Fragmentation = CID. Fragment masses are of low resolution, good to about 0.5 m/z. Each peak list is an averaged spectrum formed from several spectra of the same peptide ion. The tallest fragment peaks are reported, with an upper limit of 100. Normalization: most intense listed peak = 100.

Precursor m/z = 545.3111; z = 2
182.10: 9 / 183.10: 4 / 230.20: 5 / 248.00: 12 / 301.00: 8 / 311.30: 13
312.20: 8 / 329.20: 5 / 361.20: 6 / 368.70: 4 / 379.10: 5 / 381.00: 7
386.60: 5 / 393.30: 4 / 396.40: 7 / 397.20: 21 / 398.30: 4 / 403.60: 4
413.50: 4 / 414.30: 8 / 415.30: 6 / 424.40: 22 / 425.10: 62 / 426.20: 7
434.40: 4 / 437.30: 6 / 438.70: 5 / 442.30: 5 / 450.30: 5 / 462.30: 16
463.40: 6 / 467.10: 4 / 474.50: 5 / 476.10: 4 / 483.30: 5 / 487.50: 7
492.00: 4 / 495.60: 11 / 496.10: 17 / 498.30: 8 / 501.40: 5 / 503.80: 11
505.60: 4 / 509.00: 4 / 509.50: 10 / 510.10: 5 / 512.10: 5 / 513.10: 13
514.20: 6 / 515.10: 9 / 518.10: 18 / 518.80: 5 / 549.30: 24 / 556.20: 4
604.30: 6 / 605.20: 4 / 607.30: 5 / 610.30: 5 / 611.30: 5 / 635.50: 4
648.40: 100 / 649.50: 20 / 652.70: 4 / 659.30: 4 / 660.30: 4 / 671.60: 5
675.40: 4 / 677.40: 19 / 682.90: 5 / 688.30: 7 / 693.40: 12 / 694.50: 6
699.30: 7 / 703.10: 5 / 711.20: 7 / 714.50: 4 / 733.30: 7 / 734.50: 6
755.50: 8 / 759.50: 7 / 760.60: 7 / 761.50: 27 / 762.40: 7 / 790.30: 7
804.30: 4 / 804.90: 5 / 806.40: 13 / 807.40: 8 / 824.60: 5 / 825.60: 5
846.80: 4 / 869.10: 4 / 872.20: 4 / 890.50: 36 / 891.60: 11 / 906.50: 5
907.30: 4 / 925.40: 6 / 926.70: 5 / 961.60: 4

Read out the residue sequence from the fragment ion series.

Precursor m/z 545.3111 at 2+ works out to 1088.608 Da neutral mass.

y series, read from the C-terminus, beginning at water plus a proton (19.018):
y(n) 361.20: +342.18 = possibly R + W (order not shown)
y(n) 462.30: +101.10 = T
y(n) 549.30: +87.00 = S
y(n) 648.40: +99.10 = V
y(n) 761.50: +113.10 = L/I
y(n) 890.50: +129.00 = E
y(n) 961.60: +71.10 = A
Last y ion to whole peptide (MH+): 128.01 = K/Q

b series, N-terminal residue first, counted from a proton (1.007):
b(n) 329.20: +328.19 = a gap (residues unknown)
b(n) 442.30: +113.10 = L/I

These singly charged ions give only part of the sequence: (K/Q)AELVST[gap 342.18]. Any L could be I.

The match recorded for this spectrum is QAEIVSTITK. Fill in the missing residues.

ITK weighs 342.227, for the gap of 342.18.
Its calculated mass is 1088.608 Da, and the precursor gives 1088.608.

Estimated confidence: 0.99
Peak labels: 182.10 b2-H2O | 301.00 a3 | 329.20 b3 | 361.20 y3 | 414.30 a4 | 425.10 b4-NH3 | 426.20 b4-NH3 iso1 | 442.30 b4 | 462.30 y4 | 463.40 y4 iso1 | 549.30 y5 | 610.30 b6-H2O | 611.30 b6-NH3 | 648.40 y6 | 649.50 y6 iso1 | 761.50 y7 | 762.40 y7 iso1 | 890.50 y8 | 891.60 y8 iso1 | 961.60 y9